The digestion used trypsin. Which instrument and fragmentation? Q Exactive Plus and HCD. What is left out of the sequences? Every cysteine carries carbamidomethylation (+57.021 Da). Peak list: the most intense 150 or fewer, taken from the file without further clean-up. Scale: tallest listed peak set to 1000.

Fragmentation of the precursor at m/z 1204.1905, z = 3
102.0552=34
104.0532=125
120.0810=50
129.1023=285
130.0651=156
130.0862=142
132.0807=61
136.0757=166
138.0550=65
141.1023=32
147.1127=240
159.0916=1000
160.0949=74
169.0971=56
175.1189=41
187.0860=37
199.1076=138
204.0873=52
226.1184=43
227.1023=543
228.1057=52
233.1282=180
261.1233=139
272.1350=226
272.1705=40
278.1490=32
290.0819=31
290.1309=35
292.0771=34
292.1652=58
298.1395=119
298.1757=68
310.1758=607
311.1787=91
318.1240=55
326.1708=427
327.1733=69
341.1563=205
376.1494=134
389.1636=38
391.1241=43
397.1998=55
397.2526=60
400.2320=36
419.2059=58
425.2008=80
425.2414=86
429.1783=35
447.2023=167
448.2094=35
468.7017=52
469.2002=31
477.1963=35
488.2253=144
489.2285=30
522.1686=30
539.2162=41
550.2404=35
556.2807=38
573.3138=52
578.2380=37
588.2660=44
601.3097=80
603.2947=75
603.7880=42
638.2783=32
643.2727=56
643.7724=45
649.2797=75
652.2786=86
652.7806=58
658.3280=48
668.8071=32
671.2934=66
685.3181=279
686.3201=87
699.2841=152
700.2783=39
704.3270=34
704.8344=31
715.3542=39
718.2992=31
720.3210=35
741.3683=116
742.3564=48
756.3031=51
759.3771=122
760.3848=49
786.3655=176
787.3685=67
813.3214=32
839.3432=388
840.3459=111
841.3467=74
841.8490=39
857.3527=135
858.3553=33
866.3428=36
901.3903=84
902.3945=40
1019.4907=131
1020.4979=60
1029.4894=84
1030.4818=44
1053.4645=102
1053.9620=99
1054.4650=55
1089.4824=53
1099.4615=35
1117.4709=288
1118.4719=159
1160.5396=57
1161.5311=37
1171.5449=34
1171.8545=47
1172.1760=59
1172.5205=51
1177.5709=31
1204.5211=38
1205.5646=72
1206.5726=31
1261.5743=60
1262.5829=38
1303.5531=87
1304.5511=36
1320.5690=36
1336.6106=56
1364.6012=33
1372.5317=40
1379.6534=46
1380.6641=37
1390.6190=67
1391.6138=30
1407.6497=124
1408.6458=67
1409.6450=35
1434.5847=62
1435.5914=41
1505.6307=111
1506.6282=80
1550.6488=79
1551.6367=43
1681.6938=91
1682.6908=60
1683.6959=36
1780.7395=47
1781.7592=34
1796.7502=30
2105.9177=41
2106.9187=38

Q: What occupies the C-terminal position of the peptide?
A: Lysine (K).

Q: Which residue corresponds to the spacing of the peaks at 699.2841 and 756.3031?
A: The two peaks differ by 57.0190; this matches glycine (G), residue mass 57.0215.

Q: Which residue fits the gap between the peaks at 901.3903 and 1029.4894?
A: The distance between the peaks is 128.0991, which fits the residue mass of lysine (K), 128.0950.

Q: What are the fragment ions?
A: imm E 102.0552 | imm M 104.0532 | imm F 120.0810 | y1-H2O 129.1023 | y1-NH3 130.0862 | imm Y 136.0757 | internal-AP-CO 141.1023 | y1 147.1127 | imm W 159.0916 | imm W isotope 160.0949 | internal-AP 169.0971 | internal-TP 199.1076 | internal-PE 227.1023 | internal-PE isotope 228.1057 | internal-PY-CO 233.1282 | internal-PY 261.1233 | b2 272.1350 | internal-CE 290.0819 | internal-WM-CO 290.1309 | internal-MC 292.0771 | y2-H2O 292.1652 | internal-APE 298.1395 | y2 310.1758 | y2 isotope 311.1787 | internal-WM 318.1240 | internal-PEV 326.1708 | internal-PEV isotope 327.1733 | b3-H3PO4 341.1563 | internal-PYD 376.1494 | internal-WMA 389.1636 | y3 425.2008 | internal-PEVV 425.2414 | b7(2+) 429.1783 | internal-PYW 447.2023 | internal-PYW isotope 448.2094 | b8-H2O(2+) 468.7017 | b8-H2O(2+) isotope 469.2002 | internal-DTPY 477.1963 | b4-H3PO4 488.2253 | b4-H3PO4 isotope 489.2285 | internal-MCET 522.1686 | internal-PYDY 539.2162 | internal-PEVVM 556.2807 | y4 588.2660 | b5-H3PO4 601.3097 | b10-H3PO4(2+) 603.2947 | b10-H2O(2+) 643.2727 | b10-H2O(2+) isotope 643.7724 | internal-PYWMA 649.2797 | b10(2+) 652.2786 | b10(2+) isotope 652.7806 | b6-H3PO4 658.3280 | b11-H3PO4(2+) 668.8071 | a5 671.2934 | y5 685.3181 | y5 isotope 686.3201 | b5 699.2841 | b12-H3PO4(2+) 704.3270 | b12-H3PO4(2+) isotope 704.8344 | b6 756.3031 | b7-H3PO4 759.3771 | b7-H3PO4 isotope 760.3848 | y6 786.3655 | y6 isotope 787.3685 | b7-H2O 839.3432 | b7-H2O isotope 840.3459 | b7-H2O 2nd isotope 841.3467 | b7 857.3527 | b7 isotope 858.3553 | y7 901.3903 | y7 isotope 902.3945 | b9-H3PO4 1019.4907 | b9-H3PO4 isotope 1020.4979 | y8 1029.4894 | y17(2+) 1053.4645 | y17(2+) isotope 1053.9620 | y17(2+) 2nd isotope 1054.4650 | a9 1089.4824 | b9-H2O 1099.4615 | b9 1117.4709 | b9 isotope 1118.4719 | y9 1160.5396 | y10 1261.5743 | y10 isotope 1262.5829 | b10 1303.5531 | b10 isotope 1304.5511 | y21-NH3(2+) 1320.5690 | b11-H3PO4 1336.6106 | y11 1390.6190 | y11 isotope 1391.6138 | b12-H3PO4 1407.6497 | b12-H3PO4 isotope 1408.6458 | b12-H3PO4 2nd isotope 1409.6450 | b11 1434.5847 | b11 isotope 1435.5914 | b12 1505.6307 | b12 isotope 1506.6282 | y12 1550.6488 | y13 1681.6938 | y13 isotope 1682.6908 | y13 2nd isotope 1683.6959 | y17 2105.9177 | y17 isotope 2106.9187

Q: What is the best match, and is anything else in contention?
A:
* RDS[+79.9663]FIGTPYWMAPEVVMCETMKDTPYDYK, 99%